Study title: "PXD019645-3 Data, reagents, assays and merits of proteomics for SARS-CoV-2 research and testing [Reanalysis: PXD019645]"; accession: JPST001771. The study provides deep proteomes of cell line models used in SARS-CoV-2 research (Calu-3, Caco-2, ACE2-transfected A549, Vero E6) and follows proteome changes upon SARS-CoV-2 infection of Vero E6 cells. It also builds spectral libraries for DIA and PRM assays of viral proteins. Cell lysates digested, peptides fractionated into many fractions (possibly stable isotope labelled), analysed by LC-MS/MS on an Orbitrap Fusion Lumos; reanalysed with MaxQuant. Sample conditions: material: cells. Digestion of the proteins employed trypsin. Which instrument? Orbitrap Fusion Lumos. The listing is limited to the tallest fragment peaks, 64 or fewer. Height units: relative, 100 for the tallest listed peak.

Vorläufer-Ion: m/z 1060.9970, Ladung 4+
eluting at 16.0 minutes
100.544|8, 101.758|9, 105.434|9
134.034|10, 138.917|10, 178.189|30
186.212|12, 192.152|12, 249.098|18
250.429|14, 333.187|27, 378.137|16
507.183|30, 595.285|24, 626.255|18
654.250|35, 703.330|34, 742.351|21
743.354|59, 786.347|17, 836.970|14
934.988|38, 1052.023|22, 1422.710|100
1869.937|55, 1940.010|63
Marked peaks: 333.187: y3 +ASR, 595.285: y5 +FD, 1422.710: y13, 934.988: y17++, 1940.010: y18 +A, 1052.023: y19++ +Y, 249.098: b2 +(pyro)-QH, 378.137: b3 +E, 507.183: b4 +E, 654.250: b5 +F, 626.255: a5
Proposed peptide: (pyro)-QHEEFIWLHDSFVENEDYAGYIIPPAPPRPDFDASR, good, 90%
Formula: C196H270N48O59; Monoisotopic mass: 4239.9603 Da; Precursor mass error: -0.3 ppm; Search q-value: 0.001; Order not fixed by the main ion series: Q1-H2, I6-D17, G20-I23, P24-D31, F32-D33, A34-R36